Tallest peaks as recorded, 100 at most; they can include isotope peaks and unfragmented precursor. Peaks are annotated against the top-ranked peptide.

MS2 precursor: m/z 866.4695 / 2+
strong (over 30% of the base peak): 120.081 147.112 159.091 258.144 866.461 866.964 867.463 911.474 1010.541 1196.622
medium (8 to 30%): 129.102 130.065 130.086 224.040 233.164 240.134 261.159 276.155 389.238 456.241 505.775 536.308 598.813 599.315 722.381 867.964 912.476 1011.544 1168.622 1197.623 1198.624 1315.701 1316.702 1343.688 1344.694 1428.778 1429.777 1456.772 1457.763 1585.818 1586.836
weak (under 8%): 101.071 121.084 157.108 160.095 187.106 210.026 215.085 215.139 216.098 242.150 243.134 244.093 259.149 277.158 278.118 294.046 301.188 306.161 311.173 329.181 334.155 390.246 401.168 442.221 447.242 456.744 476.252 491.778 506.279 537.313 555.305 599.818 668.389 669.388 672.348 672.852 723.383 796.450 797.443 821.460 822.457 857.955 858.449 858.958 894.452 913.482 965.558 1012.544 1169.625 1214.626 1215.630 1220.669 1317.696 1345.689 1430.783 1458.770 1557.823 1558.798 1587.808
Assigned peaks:
* 147.112 = y1
* 276.155 = y2
* 389.238 = y3
* 536.308 = y4
* 722.381 = y5
* 821.460 = y6
* 442.221 = b4
* 555.305 = b5
* 668.389 = b6
* 796.450 = b7
* 911.474 = b8
* 456.241 = b8++
* 1010.541 = b9
* 505.775 = b9++
* 1196.622 = b10
* 598.813 = b10++
* 1343.688 = b11
* 672.348 = b11++
* 1456.772 = b12
* 1585.818 = b13
* 129.102 = y1-H2O
* 130.086 = y1-NH3
* 258.144 = y2-H2O
* 1557.823 = y13-H2O
* 1558.798 = y13-NH3
* 894.452 = b8-NH3
* 1168.622 = a10
* 1315.701 = a11
* 1428.778 = a12
* 857.955 = precursor-NH3++
* 866.461 = precursor++
* 215.139 = int(LE-CO)
* 216.098 = int(QD-CO)
* 233.164 = int(FL-CO)
* 242.150 = int(LQ)
* 243.134 = int(LE)
* 244.093 = int(QD)
* 261.159 = int(FL)
* 306.161 = int(WF-CO)
* 334.155 = int(WF)
* 101.071 = immonium Q
* 120.081 = immonium F
* 159.091 = immonium W
* 121.084 = immonium F iso1
* 160.095 = immonium W iso1
* 259.149 = y2-H2O iso1
* 277.158 = y2 iso1
* 456.744 = b8++ iso1
* 506.279 = b9++ iso1
* 537.313 = y4 iso1
* 599.315 = b10++ iso1
* 599.818 = b10++ iso2
* 669.388 = b6 iso1
* 672.852 = b11++ iso1
* 723.383 = y5 iso1
* 822.457 = y6 iso1
* 858.449 = precursor-NH3++ iso1
* 858.958 = precursor-NH3++ iso2
* 866.964 = precursor++ iso1
* 867.463 = precursor++ iso2
* 867.964 = precursor++ iso3
* 912.476 = b8 iso1
* 913.482 = b8 iso2
* 1011.544 = b9 iso1
* 1012.544 = b9 iso2
* 1169.625 = a10 iso1
* 1197.623 = b10 iso1
* 1198.624 = b10 iso2
* 1316.702 = a11 iso1
* 1317.696 = a11 iso2
* 1344.694 = b11 iso1
* 1345.689 = b11 iso2
* 1429.777 = a12 iso1
* 1430.783 = a12 iso2
Proposed peptide: RGPMLLQDVWFLEK
Confidence: 0.99
PTMs: none | Chemical formula: C81H126N20O20S | Calculated monoisotopic mass: 1730.9178 Da | Error: +3.8 ppm | Intensity explained: 89% | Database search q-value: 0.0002 | Residues whose order the peaks leave open: R1-M4

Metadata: Enzymatic digestion was performed using trypsin. Acquired on Q Exactive HF.